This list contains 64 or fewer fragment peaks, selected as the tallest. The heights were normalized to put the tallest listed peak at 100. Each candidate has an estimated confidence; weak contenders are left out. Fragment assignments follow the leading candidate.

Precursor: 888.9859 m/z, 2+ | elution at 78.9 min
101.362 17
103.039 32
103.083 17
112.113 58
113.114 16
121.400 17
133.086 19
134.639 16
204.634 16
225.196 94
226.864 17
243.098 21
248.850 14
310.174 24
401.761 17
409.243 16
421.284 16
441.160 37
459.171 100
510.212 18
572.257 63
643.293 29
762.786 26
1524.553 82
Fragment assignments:
310.17 → y2 +YK
409.24 → y3 +V
243.10 → b2 +[+26.0157]-TD
459.17 → b4 +SE
572.26 → b5 +I
643.29 → b6 +A
441.16 → b4-H2O
Putative peptide: [+26.0157]-TDSEIALLEGLTVVYK (40%); something unlisted (60%)
Precursor neutral mass: 1775.957 Da

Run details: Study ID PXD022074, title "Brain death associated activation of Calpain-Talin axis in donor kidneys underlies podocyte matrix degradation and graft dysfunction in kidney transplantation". The biological material was derived from Homo sapiens. Experimental condition: run type: fraction series; material: kidney cortex biopsy, pooled; fraction: gel slice 21. Proteins were cut into peptides with trypsin. These spectra were measured on Q Exactive HF.